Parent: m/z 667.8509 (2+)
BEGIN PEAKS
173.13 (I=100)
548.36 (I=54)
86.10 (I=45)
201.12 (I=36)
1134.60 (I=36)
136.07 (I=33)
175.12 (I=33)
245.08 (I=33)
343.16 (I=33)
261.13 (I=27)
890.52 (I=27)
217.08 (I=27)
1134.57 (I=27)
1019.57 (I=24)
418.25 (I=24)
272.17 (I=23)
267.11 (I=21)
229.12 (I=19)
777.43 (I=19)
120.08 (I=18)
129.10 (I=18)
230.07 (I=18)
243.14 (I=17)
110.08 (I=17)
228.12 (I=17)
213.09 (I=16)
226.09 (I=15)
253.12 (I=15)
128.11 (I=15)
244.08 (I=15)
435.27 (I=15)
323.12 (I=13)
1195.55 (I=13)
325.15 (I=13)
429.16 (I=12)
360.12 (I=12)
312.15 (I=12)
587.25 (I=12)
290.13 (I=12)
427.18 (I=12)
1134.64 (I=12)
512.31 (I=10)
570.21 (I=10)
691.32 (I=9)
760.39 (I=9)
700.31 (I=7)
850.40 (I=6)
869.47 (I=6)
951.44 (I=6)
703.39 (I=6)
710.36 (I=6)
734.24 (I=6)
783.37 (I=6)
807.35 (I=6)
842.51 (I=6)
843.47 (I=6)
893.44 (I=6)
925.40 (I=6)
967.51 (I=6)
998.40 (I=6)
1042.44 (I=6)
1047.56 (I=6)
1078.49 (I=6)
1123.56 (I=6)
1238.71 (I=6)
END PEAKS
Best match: TVDELNDIFLR - almost certain
Elemental formula: C59H95N15O20
Calculated mass: 1333.6878 Da
Intensity explained: 43%
Cleavages seen: 7 of 10
Observed mass: 1333.687 Da
Stretches of unproven order: T1-V2, N6-D7, F9-L10
Matched peaks: 86.10 -> immonium L/I, 120.08 -> immonium F, 173.13 -> a2, 175.12 -> y1, 201.12 -> b2, 343.16 -> internal LND, 418.25 -> y3-17, 427.18 -> b4-18, 435.27 -> y3, 548.36 -> y4, 760.39 -> y6-17, 777.43 -> y6, 890.52 -> y7, 1019.57 -> y8, 1134.57 -> y9

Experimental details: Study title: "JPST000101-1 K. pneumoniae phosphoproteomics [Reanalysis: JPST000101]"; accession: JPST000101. Sample source (organism): Klebsiella pneumoniae. Bacterial proteins digested, phosphopeptides enriched, analysed by LC-MS/MS on a TripleTOF 5600. Recorded for this sample: extract: phosphopeptide enrichment. Proteins were subjected to digestion with trypsin. Which instrument? TripleTOF 5600.